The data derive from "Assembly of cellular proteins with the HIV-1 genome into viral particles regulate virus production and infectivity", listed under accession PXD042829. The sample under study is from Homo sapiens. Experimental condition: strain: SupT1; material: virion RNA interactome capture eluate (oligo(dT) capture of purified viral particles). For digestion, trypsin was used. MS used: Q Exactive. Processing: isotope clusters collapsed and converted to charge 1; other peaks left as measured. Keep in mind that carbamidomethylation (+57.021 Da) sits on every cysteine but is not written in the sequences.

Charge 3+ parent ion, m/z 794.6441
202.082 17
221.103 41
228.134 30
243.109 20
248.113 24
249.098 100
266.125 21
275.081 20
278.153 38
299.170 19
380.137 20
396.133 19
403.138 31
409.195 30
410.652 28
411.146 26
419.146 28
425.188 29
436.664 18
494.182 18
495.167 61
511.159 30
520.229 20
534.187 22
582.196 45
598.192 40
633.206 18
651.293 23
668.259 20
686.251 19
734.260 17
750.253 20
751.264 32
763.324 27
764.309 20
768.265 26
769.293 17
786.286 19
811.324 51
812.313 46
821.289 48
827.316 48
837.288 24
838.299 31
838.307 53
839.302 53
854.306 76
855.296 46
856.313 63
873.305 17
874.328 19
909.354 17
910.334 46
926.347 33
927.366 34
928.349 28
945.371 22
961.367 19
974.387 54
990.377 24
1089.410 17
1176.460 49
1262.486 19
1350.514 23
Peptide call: QHM[Oxidation]DSSTSAASSSN[Deamidated]YCNQMMK
Estimated probability: 90%
Lower-ranked matches: QHM[Oxidation]DSSTSAASSSNYCNQMMK isolated at M+1, 10%
Either deamidation, or the instrument picked a heavier isotope.
Mods: oxidation on M3 and deamidation on N14 | Monoisotopic mass: 2380.9028 Da | Mass error: +3.2 ppm | Matched intensity: 31% | Protein's organism: Bos taurus | Precursor neutral mass: 2380.910 Da | Order not shown by the fragments: Q1-H2, M3-A9, N17-Q18, M20-K21
Fragment annotation (best match): 278.153 = y2, 409.195 = y3, 651.293 = y5, 811.324 = y6, 974.387 = y7, 1089.410 = y8, 1176.460 = y9, 1350.514 = y11, 266.125 = b2, 961.367 = b9, 520.229 = y4-NH3, 248.113 = b2-H2O, 249.098 = b2-NH3, 396.133 = b3-NH3, 511.159 = b4-NH3, 598.192 = b5-NH3, 873.305 = b8-NH3, 436.664 = b8-H2O²⁺, 403.138 = int(CNQ)